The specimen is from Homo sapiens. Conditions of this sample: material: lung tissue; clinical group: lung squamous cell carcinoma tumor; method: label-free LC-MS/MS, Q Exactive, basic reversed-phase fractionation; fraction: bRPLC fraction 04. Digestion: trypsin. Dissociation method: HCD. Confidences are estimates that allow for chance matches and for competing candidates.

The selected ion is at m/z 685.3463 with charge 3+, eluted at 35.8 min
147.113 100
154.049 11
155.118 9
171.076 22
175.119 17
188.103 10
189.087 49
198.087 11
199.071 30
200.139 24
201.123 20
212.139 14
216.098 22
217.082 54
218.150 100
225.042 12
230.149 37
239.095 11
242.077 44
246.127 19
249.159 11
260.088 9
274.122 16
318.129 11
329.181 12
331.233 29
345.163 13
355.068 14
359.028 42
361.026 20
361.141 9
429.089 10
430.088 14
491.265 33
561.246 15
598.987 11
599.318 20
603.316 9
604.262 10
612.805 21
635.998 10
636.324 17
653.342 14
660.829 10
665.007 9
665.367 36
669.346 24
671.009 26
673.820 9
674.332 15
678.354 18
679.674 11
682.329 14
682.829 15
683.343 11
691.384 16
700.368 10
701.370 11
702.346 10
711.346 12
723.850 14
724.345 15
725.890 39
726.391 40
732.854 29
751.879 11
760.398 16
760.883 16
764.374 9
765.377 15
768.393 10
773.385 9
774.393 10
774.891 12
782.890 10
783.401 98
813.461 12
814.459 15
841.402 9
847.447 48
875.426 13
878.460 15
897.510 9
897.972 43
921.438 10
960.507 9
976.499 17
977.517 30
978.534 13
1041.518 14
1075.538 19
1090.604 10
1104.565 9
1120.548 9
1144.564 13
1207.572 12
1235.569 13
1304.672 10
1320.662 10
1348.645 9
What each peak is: [(147.113, "y1 +K"), (218.150, "y2 +A"), (331.233, "y3 +L"), (491.265, "y4 +C[Carbamidomethyl]"), (691.384, "y6 +TV"), (921.438, "y8 +DD"), (612.805, "y10++ +FR"), (669.346, "y11++ +L"), (725.890, "y12++ +L"), (783.401, "y13++ +D"), (847.447, "y14++ +K"), (897.972, "y15++ +T"), (598.987, "y15+++"), (260.088, "b2 +[Carbamyl]-SE"), (604.262, "b5 +TKD"), (682.329, "b11++"), (732.854, "b12++ +T"), (200.139, "y2-H2O"), (201.123, "y2-NH3"), (1207.572, "y10-NH3"), (1320.662, "y11-NH3"), (660.829, "y11-NH3++"), (774.393, "y13-H2O++"), (774.891, "y13-NH3++"), (242.077, "b2-H2O"), (673.820, "b11-NH3++"), (723.850, "b12-H2O++"), (724.345, "b12-NH3++"), (773.385, "b13-H2O++"), (679.674, "p-NH3+++"), (189.087, "internal-DT-CO"), (199.071, "internal-DT-H2O"), (212.139, "internal-TK-H2O"), (217.082, "internal-DT"), (230.149, "internal-TK"), (246.127, "internal-C[Carbamidomethyl]L-CO"), (274.122, "internal-C[Carbamidomethyl]L"), (599.318, "y15+++ isotope"), (682.829, "b11++ isotope"), (726.391, "y12++ isotope")]
Peptide candidates:
- [Carbamyl]-SETKDLLFRDDTVC[Carbamidomethyl]LAK [almost certain]
Chemical formula: C87H144N24O31S; Error: +1.0 ppm; Intensity explained: 57%; Bond coverage: 13 of 16; Precursor neutral mass: 2053.017 Da; Order taken from the database: S1-E2, F8-R9